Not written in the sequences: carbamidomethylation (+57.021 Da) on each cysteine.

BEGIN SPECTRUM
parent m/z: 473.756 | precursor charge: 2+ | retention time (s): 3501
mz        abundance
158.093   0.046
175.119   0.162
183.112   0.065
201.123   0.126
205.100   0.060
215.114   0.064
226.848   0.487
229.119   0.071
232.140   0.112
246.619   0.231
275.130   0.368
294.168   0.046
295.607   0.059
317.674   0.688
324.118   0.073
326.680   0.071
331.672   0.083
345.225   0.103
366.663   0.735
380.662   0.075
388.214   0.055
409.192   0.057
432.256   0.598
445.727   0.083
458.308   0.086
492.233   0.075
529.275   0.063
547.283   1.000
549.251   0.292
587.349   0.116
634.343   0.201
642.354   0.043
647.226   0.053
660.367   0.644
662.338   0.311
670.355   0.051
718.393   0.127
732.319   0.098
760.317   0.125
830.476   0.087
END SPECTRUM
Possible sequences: {"EVMEALVR": "strong"}
Mods: none; Precursor neutral mass: 945.497 Da; Order taken from the database: E1-V2, A5-V7
Annotation:
y1-NH3: 158.093
y1: 175.119
a2: 201.123
b2: 229.119
y4: 458.308
y5: 587.349
y6: 718.393

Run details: The sample was obtained from Escherichia coli. For digestion, trypsin was used. Frag. method: HCD.